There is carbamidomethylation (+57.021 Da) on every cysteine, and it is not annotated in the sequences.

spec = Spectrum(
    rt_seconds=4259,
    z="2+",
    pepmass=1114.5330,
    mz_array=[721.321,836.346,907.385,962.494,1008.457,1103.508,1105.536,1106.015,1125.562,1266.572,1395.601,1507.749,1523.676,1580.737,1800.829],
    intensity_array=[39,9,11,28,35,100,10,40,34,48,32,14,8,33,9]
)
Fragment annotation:
m/z 721.32: y(7)
m/z 836.35: y(8) +D
m/z 907.39: y(9) +A
m/z 1103.51: y(11) +PV
m/z 1266.57: y(12) +Y
m/z 1395.60: y(13) +E
m/z 1580.74: y(15) +GK
m/z 1800.83: y(17) +GY
m/z 1008.46: y(19)++ +SQ
m/z 962.49: b(9)
m/z 1125.56: b(10) +Y
m/z 1507.75: b(14)
m/z 1105.54: precursor-H2O++
m/z 1106.02: precursor-NH3++
Best hit: IVSQGYGKEYPVADNSSNSGR
Assignment confidence: 90%
Modifications: none
Formula: C94H146N28O35
Calculated monoisotopic mass: 2227.0505 Da
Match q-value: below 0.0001
Source protein: OmpA family protein (PP_1502, Q88MR7)
Protein positions: 216-236
Neutral mass: 2227.051 Da

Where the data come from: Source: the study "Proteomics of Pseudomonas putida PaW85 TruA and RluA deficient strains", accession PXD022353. The origin of the sample is Pseudomonas putida KT2440. The sample: strain: PaW85 (KT2440 isogenic); material: whole cells; genotype: rluA deletion; medium: M9 glucose + casamino acids; time: mid-log phase. Protease used: trypsin. Instrument of acquisition: LTQ Orbitrap XL.